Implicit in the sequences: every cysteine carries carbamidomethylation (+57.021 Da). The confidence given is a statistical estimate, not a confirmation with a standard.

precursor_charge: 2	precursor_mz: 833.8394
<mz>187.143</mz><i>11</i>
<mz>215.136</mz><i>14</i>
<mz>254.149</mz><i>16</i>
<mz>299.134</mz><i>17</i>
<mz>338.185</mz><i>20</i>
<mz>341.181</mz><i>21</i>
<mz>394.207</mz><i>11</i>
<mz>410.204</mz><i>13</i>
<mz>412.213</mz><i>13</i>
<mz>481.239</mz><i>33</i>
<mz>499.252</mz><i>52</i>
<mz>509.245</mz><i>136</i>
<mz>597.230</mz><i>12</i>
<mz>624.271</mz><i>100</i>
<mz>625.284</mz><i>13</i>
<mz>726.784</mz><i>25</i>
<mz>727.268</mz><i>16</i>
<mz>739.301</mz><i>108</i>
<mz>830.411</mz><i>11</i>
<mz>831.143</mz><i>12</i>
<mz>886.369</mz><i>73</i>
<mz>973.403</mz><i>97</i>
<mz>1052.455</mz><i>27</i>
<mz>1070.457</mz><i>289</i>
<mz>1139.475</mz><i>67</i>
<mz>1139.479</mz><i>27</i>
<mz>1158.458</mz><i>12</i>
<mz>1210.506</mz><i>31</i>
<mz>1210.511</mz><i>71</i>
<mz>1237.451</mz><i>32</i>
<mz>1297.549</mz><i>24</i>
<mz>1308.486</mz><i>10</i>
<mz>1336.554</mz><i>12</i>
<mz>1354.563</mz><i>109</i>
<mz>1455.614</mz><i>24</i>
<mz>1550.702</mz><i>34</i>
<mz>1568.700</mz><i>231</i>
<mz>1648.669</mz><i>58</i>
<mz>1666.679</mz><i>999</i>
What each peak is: 187.143 [a(2)+]; 215.136 [b(2)+]; 254.149 [b(3)-H2O+]; 338.185 [y(2)+]; 341.181 [b(4)-H2O+]; 412.213 [b(5)-H2O+]; 499.252 [b(6)-H3PO4+]; 509.245 [y(4)+]; 597.230 [b(6)+]; 624.271 [y(5)+]; 726.784 [y(13)++]; 739.301 [y(6)+]; 830.411 [b(9)-H3PO4+]; 886.369 [y(7)+]; 973.403 [y(8)+]; 1052.455 [y(9)-H2O+]; 1070.457 [y(9)+]; 1139.475 [y(10)-H3PO4+]; 1210.511 [y(11)-H3PO4+]; 1237.451 [y(10)+]; 1297.549 [y(12)-H3PO4+]; 1308.486 [y(11)+]; 1354.563 [y(13)-H3PO4+]; 1455.614 [y(14)-H3PO4+]; 1666.679 [p+]
Call: LTGSAS(ph)PSFDDGNYR (confidence 99%)
Elemental formula: C67H100N19O29P | Monoisotopic mass: 1665.6672 Da | Precursor mass error: -1.8 ppm | Backbone bonds with an ion: 10 of 14 | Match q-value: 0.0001 | Precursor neutral mass: 1665.664 Da | Residues whose order the peaks leave open: L1-T2, G3-S4, G12-N13, Y14-R15

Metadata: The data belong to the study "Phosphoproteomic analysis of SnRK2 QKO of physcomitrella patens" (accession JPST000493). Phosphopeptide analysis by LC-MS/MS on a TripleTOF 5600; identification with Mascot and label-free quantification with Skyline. Sample conditions: organism: Physcomitrella patens. Cleaved with trypsin. The data come from TripleTOF 5600.